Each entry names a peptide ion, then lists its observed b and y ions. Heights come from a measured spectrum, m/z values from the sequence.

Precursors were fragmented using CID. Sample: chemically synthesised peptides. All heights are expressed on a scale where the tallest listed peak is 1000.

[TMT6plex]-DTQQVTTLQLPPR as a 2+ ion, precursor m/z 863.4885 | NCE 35
(345.197,464) b1
(369.224,679) y3
(446.245,214) b2
(463.277,107) y8 2+
(482.309,214) y4
(574.303,428) b3
(610.367,179) y5
(702.362,1000) b4
(723.451,286) y6
(801.430,786) b5
(824.499,393) y7
(902.478,322) b6
(925.547,1000) y8
(1003.526,250) b7
(1024.615,714) y9
(1116.610,322) b8
(1152.674,571) y10
(1244.668,857) b9
(1280.732,357) y11
(1357.752,964) b10
(1381.780,714) y12
(1551.858,107) b12

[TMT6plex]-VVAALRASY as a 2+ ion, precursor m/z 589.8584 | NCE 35
(182.081,60) y1
(269.113,90) y2
(329.239,510) b1
(340.150,10) y3
(420.287,700) b6 2+
(425.743,40) y8 2+
(428.307,310) b2
(455.805,130) b7 2+
(496.251,50) y4
(499.344,790) b3
(570.381,540) b4
(609.336,70) y5
(680.373,160) y6
(683.465,300) b5
(751.410,470) y7
(850.478,1000) y8
(997.636,30) b8

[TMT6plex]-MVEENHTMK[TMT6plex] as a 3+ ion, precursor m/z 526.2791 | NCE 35
(373.215,111) y4 2+
(376.276,333) y1
(430.237,333) y5 2+
(485.237,722) b6 2+
(494.758,111) y6 2+
(507.316,944) y2
(535.761,444) b7 2+
(589.322,333) b3
(601.281,111) b8 2+
(608.364,1000) y3
(718.364,556) b4
(832.407,556) b5